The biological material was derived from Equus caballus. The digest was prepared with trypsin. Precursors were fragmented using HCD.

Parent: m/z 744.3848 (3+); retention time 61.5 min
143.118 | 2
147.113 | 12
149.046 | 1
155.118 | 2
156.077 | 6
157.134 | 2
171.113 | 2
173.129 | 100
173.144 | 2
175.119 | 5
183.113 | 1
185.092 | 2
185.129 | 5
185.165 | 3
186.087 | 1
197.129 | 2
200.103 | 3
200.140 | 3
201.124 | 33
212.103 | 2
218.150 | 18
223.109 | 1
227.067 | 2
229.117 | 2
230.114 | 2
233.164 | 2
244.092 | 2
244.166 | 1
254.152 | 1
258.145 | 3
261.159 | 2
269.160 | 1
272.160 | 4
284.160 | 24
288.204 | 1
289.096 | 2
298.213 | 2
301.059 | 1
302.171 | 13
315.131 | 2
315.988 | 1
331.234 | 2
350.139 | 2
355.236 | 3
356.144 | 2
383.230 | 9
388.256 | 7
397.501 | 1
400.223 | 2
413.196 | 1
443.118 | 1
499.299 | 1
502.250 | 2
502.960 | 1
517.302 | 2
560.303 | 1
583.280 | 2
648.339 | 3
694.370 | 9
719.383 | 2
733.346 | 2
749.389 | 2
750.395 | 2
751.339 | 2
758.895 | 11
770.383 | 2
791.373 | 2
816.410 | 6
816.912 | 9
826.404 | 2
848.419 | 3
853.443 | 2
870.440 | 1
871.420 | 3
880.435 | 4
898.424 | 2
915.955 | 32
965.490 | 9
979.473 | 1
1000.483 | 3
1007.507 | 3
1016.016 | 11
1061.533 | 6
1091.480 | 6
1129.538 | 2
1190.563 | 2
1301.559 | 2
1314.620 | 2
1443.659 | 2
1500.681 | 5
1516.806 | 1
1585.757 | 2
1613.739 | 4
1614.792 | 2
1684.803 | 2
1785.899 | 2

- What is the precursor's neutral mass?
  By the relation M = (m/z − 1.00728) × 3, M is 2230.133 Da.

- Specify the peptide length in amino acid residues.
  A total of 21 residues.

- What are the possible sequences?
  SITVAQDEGIRPNTTMEGLAK [very strong, 99%]

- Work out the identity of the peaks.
  143.118 internal VA-CO, 147.113 y1+, 157.134 internal LA-CO, 171.113 internal VA, 173.129 a2+, 183.113 b2-H2O+, 185.129 internal LA, 200.103 internal AQ, 200.140 y2-H2O+, 201.124 b2+, 212.103 internal PN, 218.150 y2+, 244.092 internal QD, 254.152 internal TVA-H2O, 272.160 internal TVA, 284.160 b3-H2O+, 302.171 b3+, 315.131 internal AQD, 331.234 y3+, 383.230 b4-H2O+, 388.256 y4+, 400.223 internal TVAQ, 517.302 y5+, 648.339 y6+, 694.370 y13++, 749.389 y7+, 758.895 y14++, 816.410 y15++, 816.912 y15++ M+1, 826.404 b8-H2O+, 871.420 y16-H2O++, 880.435 y16++, 915.955 y17++, 965.490 y18++, 1007.507 b19++, 1016.016 y19++, 1061.533 y10+, 1614.792 y15-NH3+